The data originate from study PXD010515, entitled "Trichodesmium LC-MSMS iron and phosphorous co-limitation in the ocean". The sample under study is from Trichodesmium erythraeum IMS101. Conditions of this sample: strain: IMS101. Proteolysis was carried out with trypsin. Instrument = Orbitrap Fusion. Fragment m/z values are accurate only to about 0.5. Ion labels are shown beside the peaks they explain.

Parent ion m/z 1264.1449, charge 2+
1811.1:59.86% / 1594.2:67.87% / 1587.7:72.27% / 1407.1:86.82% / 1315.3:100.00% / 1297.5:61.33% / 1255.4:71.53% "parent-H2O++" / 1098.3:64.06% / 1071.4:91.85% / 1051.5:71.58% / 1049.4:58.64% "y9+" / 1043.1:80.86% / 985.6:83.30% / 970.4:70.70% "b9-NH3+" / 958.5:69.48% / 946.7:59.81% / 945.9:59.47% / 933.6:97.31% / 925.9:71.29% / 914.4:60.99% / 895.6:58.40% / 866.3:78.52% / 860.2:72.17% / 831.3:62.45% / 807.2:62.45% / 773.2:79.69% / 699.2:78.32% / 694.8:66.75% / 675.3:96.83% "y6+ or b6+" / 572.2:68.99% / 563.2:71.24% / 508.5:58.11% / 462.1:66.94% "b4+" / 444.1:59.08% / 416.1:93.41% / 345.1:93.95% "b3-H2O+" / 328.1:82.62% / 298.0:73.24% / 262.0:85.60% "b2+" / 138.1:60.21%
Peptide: FNTVVNNVVFNDDQFVITSLNK 60%
Measured neutral mass: 2526.275 Da